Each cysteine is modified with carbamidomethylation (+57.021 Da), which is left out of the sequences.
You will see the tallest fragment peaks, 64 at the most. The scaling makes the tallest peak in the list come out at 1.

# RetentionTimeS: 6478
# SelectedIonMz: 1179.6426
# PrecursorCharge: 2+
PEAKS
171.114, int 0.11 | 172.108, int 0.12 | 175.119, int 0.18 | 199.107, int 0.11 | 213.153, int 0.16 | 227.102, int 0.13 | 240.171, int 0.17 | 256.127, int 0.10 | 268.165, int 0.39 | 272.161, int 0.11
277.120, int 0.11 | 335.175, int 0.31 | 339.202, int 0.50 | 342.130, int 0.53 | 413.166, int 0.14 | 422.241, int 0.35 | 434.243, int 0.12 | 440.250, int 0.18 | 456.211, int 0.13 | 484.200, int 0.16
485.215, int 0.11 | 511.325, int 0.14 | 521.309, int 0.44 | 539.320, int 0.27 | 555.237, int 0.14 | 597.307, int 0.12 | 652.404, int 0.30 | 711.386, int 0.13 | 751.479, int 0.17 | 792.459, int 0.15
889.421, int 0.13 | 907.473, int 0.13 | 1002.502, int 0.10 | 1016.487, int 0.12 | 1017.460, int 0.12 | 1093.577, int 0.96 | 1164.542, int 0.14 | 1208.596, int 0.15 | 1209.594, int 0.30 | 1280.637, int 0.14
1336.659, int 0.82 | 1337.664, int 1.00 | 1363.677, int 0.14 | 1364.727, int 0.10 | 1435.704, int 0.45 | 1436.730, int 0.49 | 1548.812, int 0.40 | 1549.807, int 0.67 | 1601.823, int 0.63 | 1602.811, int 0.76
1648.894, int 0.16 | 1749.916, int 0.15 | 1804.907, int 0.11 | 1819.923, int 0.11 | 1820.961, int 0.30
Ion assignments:
* 335.175 = y3 +GMK
* 434.243 = y4 +V
* 597.307 = y5 +Y
* 1093.577 = y10
* 1208.596 = y11 +D
* 1336.659 = y13 +GA
* 1548.812 = y15 +LV
* 171.114 = b2 +GI
* 272.161 = b3 +T
* 539.320 = b6 +PGI
* 1648.894 = b18
* 907.473 = y8-18
* 521.309 = b6-18
* 792.459 = b9-18
* 511.325 = a6
* 256.127 = internal TPG
* 268.165 = internal PGI
* 339.202 = internal PGIA
* 440.250 = internal PGIAT
* 1337.664 = y13 13C
* 1549.807 = y15 13C
Assignment: GITPGIATVLVGADPASQLYVGMK [near certain, 99%]
Modifications: none; Theoretical neutral mass: 2357.2665 Da; Matched intensity: 49%; Bond coverage: 11 of 23; Residues whose order the peaks leave open: G1-I2, P4-I6, A7-V9, L10-V11, G12-A13, P15-Q18, G22-K24

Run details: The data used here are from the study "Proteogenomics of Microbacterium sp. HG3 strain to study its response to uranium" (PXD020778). The origin of the sample is Microbacterium sp. The sample: strain: HG3. Proteolysis: trypsin. MS instrument: Q Exactive HF.